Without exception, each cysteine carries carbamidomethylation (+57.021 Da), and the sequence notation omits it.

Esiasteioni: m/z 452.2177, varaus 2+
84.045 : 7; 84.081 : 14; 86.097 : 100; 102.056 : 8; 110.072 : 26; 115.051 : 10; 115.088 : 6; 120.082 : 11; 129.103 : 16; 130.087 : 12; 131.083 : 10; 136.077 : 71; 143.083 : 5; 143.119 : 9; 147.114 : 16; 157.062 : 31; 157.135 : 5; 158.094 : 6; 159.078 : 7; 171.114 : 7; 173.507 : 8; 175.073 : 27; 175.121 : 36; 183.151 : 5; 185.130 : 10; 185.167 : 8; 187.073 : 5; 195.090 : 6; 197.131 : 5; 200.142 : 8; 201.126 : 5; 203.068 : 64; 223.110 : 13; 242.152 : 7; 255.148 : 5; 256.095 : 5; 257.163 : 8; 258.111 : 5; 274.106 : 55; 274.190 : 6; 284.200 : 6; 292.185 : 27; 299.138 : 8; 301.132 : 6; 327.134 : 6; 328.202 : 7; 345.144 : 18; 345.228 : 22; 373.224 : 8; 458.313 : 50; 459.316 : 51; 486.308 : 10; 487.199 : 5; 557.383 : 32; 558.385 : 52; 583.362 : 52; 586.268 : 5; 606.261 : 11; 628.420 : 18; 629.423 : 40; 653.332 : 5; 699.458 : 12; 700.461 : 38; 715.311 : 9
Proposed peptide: SYTFTER
Certainty: highly likely
Modifications: none; Elemental formula: C40H58N10O14; Backbone bonds with an ion: 2 of 6; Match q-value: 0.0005; Protein's organism: Saccharomyces cerevisiae; Order taken from the database: S1-Y2, T3-E6
Annotated peaks: 84.045 = immonium E-18; 102.056 = immonium E; 120.082 = immonium F; 136.077 = immonium Y; 158.094 = y1-17; 175.121 = y1; 223.110 = a2; 653.332 = y5

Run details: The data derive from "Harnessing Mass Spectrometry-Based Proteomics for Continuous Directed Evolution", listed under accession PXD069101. The sample material stems from Saccharomyces cerevisiae. Conditions of this sample: method: nano C18 LC, Orbitrap Fusion DDA, label-free. The protease used was trypsin. Fragmentation | HCD.